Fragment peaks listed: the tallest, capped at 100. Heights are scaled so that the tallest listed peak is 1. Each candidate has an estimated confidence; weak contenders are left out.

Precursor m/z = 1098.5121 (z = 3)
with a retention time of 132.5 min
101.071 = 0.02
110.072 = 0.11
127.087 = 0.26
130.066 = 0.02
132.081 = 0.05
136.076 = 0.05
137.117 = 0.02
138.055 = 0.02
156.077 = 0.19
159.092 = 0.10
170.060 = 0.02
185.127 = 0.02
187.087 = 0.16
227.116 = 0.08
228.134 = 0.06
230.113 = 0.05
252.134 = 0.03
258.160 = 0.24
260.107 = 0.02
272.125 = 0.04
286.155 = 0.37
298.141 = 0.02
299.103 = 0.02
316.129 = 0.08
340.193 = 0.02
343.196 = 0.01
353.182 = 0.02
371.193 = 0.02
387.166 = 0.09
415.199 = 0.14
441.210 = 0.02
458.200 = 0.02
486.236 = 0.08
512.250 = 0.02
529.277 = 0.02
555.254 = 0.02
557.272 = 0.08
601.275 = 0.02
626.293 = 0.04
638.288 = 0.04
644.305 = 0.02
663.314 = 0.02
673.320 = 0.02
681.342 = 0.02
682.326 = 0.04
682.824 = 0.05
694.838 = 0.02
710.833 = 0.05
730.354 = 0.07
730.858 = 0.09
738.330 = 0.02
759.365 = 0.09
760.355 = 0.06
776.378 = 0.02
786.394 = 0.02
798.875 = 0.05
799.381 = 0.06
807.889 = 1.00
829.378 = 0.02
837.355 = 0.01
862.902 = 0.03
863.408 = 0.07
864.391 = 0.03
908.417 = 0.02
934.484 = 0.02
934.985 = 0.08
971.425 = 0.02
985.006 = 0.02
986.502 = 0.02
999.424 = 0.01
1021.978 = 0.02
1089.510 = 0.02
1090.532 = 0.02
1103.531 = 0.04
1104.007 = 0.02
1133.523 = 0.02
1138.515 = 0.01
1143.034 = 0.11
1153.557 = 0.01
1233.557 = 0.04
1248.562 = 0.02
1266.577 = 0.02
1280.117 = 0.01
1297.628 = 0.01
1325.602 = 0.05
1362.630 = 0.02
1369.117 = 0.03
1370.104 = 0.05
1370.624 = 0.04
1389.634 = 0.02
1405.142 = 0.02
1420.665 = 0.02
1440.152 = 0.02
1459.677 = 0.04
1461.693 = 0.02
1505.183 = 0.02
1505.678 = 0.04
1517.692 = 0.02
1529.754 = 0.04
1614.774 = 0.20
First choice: VWEAASGQC(cam)VYTQAQPPGPGQELTHC(cam)TLAH 99%
PTMs: carbamidomethylation on C9 and carbamidomethylation on C26
Formula: C142H213N41O46S2
Theoretical neutral mass: 3292.5030 Da
Error: +3.5 ppm
Matched intensity: 68%
Source protein: Transducin beta-like protein 3 (TBL3, Q12788)
Organism: Homo sapiens
Neutral mass: 3292.514 Da
Order not fixed by the main ion series: V1-W2, G7-Q8, C9-V10, T12-Q15, G20-T24, C26-T27
Peak annotations: {"y1": 156.077, "y2": 227.116, "y3": 340.193, "y5": 601.275, "y6": 738.330, "y11": 1266.577, "y12²⁺": 682.326, "y13": 1420.665, "y13²⁺": 710.833, "y14": 1517.692, "y14²⁺": 759.365, "y15": 1614.774, "y15²⁺": 807.889, "y19²⁺": 1021.978, "y20²⁺": 1103.531, "y24²⁺": 1325.602, "y25²⁺": 1369.117, "y27²⁺": 1440.152, "b2": 286.155, "b3": 415.199, "b4": 486.236, "b5": 557.272, "b6": 644.305, "b8": 829.378, "y11-H2O": 1248.562, "y12-H2O²⁺": 673.320, "y15-H2O²⁺": 798.875, "y15-NH3²⁺": 799.381, "y16-H2O²⁺": 862.902, "y16-NH3²⁺": 863.408, "b6-H2O": 626.293, "b11-H2O": 1233.557, "a2": 258.160, "a5": 529.277, "internal LA": 185.127, "internal TQ": 230.113, "internal PPG": 252.134, "internal C(cam)V": 260.107, "internal EAA": 272.125, "internal WE": 316.129, "internal QEL-H2O": 353.182, "internal QEL": 371.193, "internal WEA": 387.166, "internal WEAA": 458.200, "imm(Q)": 101.071, "imm(H)": 110.072, "imm(Y)": 136.076, "imm(W)": 159.092, "y12²⁺ iso1": 682.824}

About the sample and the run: The sample was prepared from Homo sapiens. Recorded for this sample: material: formalin-fixed paraffin-embedded tumor tissue; clinical group: diffuse large B-cell lymphoma; mixed: patient tumor and super-SILAC cell line standard; extract: tryptic peptides, strong anion exchange fractionation. The method of fragmentation was HCD.